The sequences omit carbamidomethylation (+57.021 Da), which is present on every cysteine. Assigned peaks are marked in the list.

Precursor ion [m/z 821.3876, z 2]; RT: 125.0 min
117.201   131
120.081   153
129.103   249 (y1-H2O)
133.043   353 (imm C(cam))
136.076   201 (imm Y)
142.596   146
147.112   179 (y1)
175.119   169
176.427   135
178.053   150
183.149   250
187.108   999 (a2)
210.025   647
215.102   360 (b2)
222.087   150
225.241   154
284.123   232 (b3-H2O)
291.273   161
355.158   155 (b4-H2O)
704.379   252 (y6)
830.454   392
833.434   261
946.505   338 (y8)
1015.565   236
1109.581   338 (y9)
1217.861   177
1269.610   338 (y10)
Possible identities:
1) DVSACYLESVEEIK | 99%
Chemical formula: C70H112N16O27S; Calculated monoisotopic mass: 1640.7604 Da; Error: +0.2 ppm; Share of listed intensity explained: 55%; Cleavages seen: 6 of 13; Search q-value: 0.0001; Precursor neutral mass: 1640.761 Da; Stretches of unproven order: D1-V2, S3-A4, L7-E8, S9-I13

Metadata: Organisms in this study: Leishmania tarentolae and Trypanosoma cruzi cruzi. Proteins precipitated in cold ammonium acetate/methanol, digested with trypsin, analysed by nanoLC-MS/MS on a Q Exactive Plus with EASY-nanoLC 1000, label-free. Proteolysis was carried out with trypsin. Note that fragmentation was by HCD.